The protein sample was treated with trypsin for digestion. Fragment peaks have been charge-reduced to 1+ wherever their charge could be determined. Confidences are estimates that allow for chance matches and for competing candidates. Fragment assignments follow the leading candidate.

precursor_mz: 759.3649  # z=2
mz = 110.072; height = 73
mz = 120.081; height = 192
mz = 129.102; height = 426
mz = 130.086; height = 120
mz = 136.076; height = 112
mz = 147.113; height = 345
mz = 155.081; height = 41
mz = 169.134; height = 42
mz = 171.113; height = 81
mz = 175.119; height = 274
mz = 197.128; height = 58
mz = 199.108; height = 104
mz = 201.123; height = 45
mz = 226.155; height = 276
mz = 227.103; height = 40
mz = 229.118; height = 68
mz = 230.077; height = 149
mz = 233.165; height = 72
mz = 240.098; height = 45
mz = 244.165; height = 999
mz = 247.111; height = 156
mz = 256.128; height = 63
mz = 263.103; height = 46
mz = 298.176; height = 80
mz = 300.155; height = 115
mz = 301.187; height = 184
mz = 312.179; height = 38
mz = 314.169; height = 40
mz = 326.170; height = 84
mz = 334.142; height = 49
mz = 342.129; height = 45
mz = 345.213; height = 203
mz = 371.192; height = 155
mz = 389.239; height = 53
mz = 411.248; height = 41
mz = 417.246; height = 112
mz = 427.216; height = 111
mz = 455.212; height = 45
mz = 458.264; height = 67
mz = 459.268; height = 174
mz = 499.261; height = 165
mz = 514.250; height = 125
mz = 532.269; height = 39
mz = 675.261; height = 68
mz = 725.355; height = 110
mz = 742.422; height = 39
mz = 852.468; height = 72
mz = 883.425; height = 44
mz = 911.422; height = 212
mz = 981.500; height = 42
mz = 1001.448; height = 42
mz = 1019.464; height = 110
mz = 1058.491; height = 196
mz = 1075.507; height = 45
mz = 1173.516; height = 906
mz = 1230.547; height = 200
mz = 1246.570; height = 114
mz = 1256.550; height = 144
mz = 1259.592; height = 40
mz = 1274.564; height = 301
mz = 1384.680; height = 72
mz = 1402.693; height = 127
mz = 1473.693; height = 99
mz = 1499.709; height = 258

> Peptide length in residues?
It contains 13 residues.

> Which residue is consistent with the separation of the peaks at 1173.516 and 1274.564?
The gap equals 101.048 and corresponds to threonine (T), which has a residue mass of 101.048.

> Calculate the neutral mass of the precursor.
The expression (m/z − 1.00728) × 2 evaluates to 1516.715 Da.

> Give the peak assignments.
F immonium at 120.081; y(1)-H2O+ at 129.102; y(1)-NH3+ at 130.086; y(1)+ at 147.113; internal TP-CO at 171.113; internal TP at 199.108; y(2)-H2O+ at 226.155; internal PE at 227.103; b(2)+ at 230.077; y(2)+ at 244.165; internal FD at 263.103; internal GEF at 334.142; y(3)+ at 345.213; b(4)+ at 499.261; internal PEGEFD at 675.261; b(6)+ at 725.355; a(8)+ at 883.425; b(8)+ at 911.422; y(9)-H2O+ at 1001.448; y(9)+ at 1019.464; b(9)+ at 1058.491; b(10)+ at 1173.516; a(11)+ at 1246.570; b(11)-H2O+ at 1256.550; b(11)+ at 1274.564; y(12)-H2O+ at 1384.680; y(12)+ at 1402.693

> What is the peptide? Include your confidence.
DNLRPEGEFDTPK
Chance of being right: 99%

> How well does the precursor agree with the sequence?
The calculated m/z equals 759.3652; accordingly, the error equals -0.4 ppm.